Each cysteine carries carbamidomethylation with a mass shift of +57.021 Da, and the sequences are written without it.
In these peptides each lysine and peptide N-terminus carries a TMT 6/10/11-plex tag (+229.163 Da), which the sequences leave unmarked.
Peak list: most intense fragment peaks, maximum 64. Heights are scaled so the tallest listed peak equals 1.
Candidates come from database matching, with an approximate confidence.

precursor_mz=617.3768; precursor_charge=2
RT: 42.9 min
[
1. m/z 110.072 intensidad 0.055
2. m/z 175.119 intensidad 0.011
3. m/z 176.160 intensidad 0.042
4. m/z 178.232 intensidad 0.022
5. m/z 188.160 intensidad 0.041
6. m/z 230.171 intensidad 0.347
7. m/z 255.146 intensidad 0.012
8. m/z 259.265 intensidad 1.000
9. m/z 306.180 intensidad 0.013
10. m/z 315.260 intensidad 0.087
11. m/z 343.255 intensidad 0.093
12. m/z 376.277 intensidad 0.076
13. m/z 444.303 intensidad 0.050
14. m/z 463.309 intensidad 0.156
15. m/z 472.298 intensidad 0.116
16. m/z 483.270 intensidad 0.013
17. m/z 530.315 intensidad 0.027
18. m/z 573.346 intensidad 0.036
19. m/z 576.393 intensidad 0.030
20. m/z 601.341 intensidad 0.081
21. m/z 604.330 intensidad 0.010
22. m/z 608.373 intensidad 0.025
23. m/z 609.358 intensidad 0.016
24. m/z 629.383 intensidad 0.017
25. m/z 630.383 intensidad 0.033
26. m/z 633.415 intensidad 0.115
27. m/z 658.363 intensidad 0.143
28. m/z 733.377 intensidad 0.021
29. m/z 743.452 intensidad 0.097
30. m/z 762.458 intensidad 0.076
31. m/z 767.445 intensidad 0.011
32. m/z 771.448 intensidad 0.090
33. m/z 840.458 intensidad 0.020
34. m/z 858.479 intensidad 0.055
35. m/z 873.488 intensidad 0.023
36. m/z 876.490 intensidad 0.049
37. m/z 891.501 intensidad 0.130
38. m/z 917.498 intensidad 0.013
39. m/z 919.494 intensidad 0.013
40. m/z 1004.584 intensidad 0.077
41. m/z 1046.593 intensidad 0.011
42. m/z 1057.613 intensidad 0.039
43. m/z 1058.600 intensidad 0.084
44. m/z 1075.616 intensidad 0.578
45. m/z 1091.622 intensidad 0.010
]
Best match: LEEGISK
Confidence in the match: 99%
Other possibilities: none found
PTMs: only the fixed ones | Elemental formula: C49[13C]8H98N10[15N]2O17 | Calculated monoisotopic mass: 1232.7382 Da | Precursor error: +0.7 ppm | Bonds covered: 6 of 6 | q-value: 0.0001 | Source protein: Glutamate-1-semialdehyde 2,1-aminomutase (hemL, P30949) | Taxon: Bacillus subtilis | Order taken from the database: none
Peak assignments:
[
1. m/z 110.072 intensidad 0.055 "unknown"
2. m/z 175.119 intensidad 0.011 "unknown"
3. m/z 176.160 intensidad 0.042 "unknown"
4. m/z 178.232 intensidad 0.022 "unknown"
5. m/z 188.160 intensidad 0.041 "unknown"
6. m/z 230.171 intensidad 0.347 "cleaved tag"
7. m/z 255.146 intensidad 0.012 "unknown"
8. m/z 259.265 intensidad 1.000 "unknown"
9. m/z 306.180 intensidad 0.013 "unknown"
10. m/z 315.260 intensidad 0.087 "a1"
11. m/z 343.255 intensidad 0.093 "b1"
12. m/z 376.277 intensidad 0.076 "y1"
13. m/z 444.303 intensidad 0.050 "a2"
14. m/z 463.309 intensidad 0.156 "y2"
15. m/z 472.298 intensidad 0.116 "b2"
16. m/z 483.270 intensidad 0.013 "unknown"
17. m/z 530.315 intensidad 0.027 "unknown"
18. m/z 573.346 intensidad 0.036 "a3"
19. m/z 576.393 intensidad 0.030 "y3"
20. m/z 601.341 intensidad 0.081 "b3"
21. m/z 604.330 intensidad 0.010 "unknown"
22. m/z 608.373 intensidad 0.025 "precursor-H2O 2+"
23. m/z 609.358 intensidad 0.016 "unknown"
24. m/z 629.383 intensidad 0.017 "unknown"
25. m/z 630.383 intensidad 0.033 "unknown"
26. m/z 633.415 intensidad 0.115 "y4"
27. m/z 658.363 intensidad 0.143 "b4"
28. m/z 733.377 intensidad 0.021 "unknown"
29. m/z 743.452 intensidad 0.097 "a5"
30. m/z 762.458 intensidad 0.076 "y5"
31. m/z 767.445 intensidad 0.011 "unknown"
32. m/z 771.448 intensidad 0.090 "b5"
33. m/z 840.458 intensidad 0.020 "unknown"
34. m/z 858.479 intensidad 0.055 "b6"
35. m/z 873.488 intensidad 0.023 "y6-H2O"
36. m/z 876.490 intensidad 0.049 "unknown"
37. m/z 891.501 intensidad 0.130 "y6"
38. m/z 917.498 intensidad 0.013 "unknown"
39. m/z 919.494 intensidad 0.013 "unknown"
40. m/z 1004.584 intensidad 0.077 "unknown"
41. m/z 1046.593 intensidad 0.011 "unknown"
42. m/z 1057.613 intensidad 0.039 "unknown"
43. m/z 1058.600 intensidad 0.084 "unknown"
44. m/z 1075.616 intensidad 0.578 "unknown"
45. m/z 1091.622 intensidad 0.010 "unknown"
]

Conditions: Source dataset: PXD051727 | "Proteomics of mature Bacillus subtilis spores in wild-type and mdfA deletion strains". Organism(s): Bacillus subtilis PY79. Enzyme: trypsin. MS instrument: Orbitrap Fusion.